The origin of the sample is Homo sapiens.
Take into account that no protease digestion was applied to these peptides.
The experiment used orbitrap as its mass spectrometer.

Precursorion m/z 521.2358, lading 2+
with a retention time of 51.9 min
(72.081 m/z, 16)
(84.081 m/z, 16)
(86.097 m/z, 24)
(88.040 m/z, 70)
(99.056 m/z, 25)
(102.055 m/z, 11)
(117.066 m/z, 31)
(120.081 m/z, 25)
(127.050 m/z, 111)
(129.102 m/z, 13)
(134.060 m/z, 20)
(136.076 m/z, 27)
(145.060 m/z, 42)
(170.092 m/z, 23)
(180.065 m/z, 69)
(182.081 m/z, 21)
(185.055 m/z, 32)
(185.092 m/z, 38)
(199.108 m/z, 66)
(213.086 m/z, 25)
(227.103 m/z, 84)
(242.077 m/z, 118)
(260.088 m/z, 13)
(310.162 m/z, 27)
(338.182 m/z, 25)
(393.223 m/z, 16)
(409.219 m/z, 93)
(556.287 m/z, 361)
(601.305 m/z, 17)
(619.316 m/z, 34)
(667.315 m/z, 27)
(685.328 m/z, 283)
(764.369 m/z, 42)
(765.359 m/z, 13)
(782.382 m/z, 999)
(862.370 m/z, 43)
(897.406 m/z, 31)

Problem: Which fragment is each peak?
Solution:
182.081  y1 +Y
338.182  y2 +R
409.219  y3 +A
556.287  y4 +F
685.328  y5 +E
782.382  y6 +P
897.406  y7 +D
145.060  b2 +GS
260.088  b3 +D
667.315  y5-H2O
764.369  y6-H2O
765.359  y6-NH3
127.050  b2-H2O
242.077  b3-H2O
117.066  a2
185.092  internal DP-CO
199.108  internal PE-CO
213.086  internal DP
227.103  internal PE
601.305  internal PEFAR
88.040  imm D
102.055  imm E
120.081  imm F
136.076  imm Y

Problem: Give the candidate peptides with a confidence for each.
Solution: GSDPEFARY
Probability: 99%

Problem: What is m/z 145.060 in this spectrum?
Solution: The peak at m/z 145.060 is the ion b2, which here means the first 2 residues (GS), charge 1+.

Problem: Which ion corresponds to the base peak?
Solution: m/z 782.382: y6, the last 6 residues (PEFARY), charge 1+.

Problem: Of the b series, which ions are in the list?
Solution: b2 and b3.

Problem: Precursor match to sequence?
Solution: The mass error is +0.7 ppm, as the calculated m/z is 521.2354.